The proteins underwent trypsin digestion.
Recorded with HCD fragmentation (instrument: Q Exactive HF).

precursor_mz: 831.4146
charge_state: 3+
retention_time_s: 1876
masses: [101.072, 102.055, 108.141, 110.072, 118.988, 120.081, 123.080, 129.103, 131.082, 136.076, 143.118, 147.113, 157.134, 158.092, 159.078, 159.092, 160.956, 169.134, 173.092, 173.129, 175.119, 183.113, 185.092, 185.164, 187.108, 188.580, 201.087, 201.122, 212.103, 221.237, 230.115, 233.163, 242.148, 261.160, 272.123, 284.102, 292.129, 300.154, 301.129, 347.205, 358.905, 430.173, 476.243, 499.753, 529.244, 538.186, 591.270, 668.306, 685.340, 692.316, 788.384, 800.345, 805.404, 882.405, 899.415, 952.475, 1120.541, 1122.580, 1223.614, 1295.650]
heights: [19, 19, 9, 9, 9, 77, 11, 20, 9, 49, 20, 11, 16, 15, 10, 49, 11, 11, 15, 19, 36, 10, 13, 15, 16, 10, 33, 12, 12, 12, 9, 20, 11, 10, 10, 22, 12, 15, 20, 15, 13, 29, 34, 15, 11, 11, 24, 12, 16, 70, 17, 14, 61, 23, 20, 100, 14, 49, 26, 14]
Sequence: WNEVGVDVVAEATGIFLTDETAR
ID confidence: 0.99
Mods: none | Monoisotopic mass: 2491.2231 Da | Intensity explained: 69% | Measured neutral mass: 2491.222 Da | Stretches of unproven order: W1-N2, G5-V6, V9-A12, G14-I15, T21-A22
Ion assignments: y8 (952.475), immonium F (120.081), y6 (692.316), y7 (805.404), immonium W (159.092), y10 (1122.580), y1 (175.119), y4 (476.243), int AE (201.087), b3 (430.173), y11 (1223.614), y5 (591.270), b8-NH3 (882.405), b2-NH3 (284.102), b2 (301.129), int IF-CO (233.163), b8 (899.415), immonium E (102.055), y7-NH3 (788.384), b6 (685.340), y3 (347.205), y1-NH3 (158.092), int VAE (300.154), int AT (173.092), b7 (800.345), b6-NH3 (668.306), b4 (529.244), int IF (261.160), int TG (159.078), int GVD (272.123), y4-NH3++ (230.115), int TG-CO (131.082)